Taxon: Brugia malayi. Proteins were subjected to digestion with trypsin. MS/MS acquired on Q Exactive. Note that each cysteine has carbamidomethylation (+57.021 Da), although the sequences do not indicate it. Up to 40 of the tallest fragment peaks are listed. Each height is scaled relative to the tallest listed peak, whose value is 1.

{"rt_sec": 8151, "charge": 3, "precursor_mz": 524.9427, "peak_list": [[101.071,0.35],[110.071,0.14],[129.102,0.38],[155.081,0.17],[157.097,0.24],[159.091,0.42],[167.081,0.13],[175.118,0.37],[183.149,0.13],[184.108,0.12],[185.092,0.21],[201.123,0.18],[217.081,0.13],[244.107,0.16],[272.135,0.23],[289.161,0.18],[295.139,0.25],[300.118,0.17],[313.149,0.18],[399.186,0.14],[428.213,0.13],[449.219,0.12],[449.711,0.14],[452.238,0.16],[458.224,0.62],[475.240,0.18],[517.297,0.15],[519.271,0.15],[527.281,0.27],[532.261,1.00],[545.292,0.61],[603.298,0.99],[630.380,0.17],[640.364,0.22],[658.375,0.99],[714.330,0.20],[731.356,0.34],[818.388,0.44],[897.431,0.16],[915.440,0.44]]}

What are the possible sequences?
* KSETVIPSQAGWNR	very high

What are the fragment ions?
y1 175.12 | y2 289.16 | y3 475.24 | y4 532.26 | y5 603.30 | y6 731.36 | y7 818.39 | y8 915.44 | y8^2+ 458.22 | b5 545.29 | b6 658.38 | y2-17 272.14 | y6-17 714.33 | y8-18 897.43 | y8-18^2+ 449.22 | y8-17^2+ 449.71 | b4-18 428.21 | b5-18 527.28 | b6-18 640.36 | a5 517.30 | a6 630.38 | internal-PS-28 157.10 | internal-PS-18 167.08 | internal-PS 185.09 | internal-TV 201.12 | internal-SE 217.08 | internal-GW 244.11 | internal-PSQ-18 295.14 | internal-PSQ 313.15 | Q immonium 101.07 | W immonium 159.09

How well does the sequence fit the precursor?
+0.4 ppm, based on a calculated m/z of 524.9425.

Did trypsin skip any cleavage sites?
1; cleavage was missed after K1.

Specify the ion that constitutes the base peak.
The annotation at m/z 532.261 is y4, which stands for the last 4 residues (GWNR), charge 1+.